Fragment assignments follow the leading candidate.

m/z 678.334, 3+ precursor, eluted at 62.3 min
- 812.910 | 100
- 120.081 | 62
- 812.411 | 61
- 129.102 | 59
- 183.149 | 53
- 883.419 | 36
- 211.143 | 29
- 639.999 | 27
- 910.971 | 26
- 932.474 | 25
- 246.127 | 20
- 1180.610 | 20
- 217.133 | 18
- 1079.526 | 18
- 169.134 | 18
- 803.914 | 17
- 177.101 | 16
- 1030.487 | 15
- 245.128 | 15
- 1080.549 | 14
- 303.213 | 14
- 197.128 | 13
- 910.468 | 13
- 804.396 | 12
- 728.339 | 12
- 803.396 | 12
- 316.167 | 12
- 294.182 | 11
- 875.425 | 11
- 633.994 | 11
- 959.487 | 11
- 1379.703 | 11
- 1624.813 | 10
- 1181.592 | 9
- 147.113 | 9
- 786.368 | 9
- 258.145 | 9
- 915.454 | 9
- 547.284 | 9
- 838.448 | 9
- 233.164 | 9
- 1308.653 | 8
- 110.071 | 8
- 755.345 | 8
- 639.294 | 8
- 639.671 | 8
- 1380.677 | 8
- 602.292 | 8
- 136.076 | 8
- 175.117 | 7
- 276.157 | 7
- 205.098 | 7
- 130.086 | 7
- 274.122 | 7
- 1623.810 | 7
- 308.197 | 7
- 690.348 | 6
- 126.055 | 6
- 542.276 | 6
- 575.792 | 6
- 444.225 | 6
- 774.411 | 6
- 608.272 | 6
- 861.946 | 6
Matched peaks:
812.910	b13-H2O(2+)
120.081	imm F
129.102	y1-H2O
883.419	y7
246.127	a2
1030.487	y8
728.339	b6
1624.813	b13-H2O
147.113	y1
786.368	y6
258.145	y2-H2O
639.294	y5
602.292	PNDFK internal
276.157	y2
130.086	y1-NH3
274.122	b2
575.792	b9(2+)
608.272	PFTFD internal
Best match: C[+57.0215]IKPNDFKFPFTFDEK
Confidence in the match: 99%
Other candidates: none in contention
Formula: C96H137N21O26S
Monoisotopic mass: 2031.9764 Da
Bond coverage: 8 of 15
Neutral mass: 2031.980 Da
Probable co-eluting peptide: LPPVPFAQTFGTNLEDRK, 3+, precursor 677.36. Ions: b2 211.143, y2 303.213, b3 308.197, y4 547.284, y6 774.411, y8 932.474, y11 1308.653, y14 1623.810

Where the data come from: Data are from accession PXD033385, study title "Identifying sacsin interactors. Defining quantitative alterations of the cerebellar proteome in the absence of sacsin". Species in the dataset: Homo sapiens and Mus musculus. Conditions of this sample: strain: C57BL/6; material: cerebellum; genotype: wild type; extract: whole tissue lysate (8 M urea); method: Orbitrap Exploris 480. Protease for the digest: trypsin. The fragments were produced by HCD.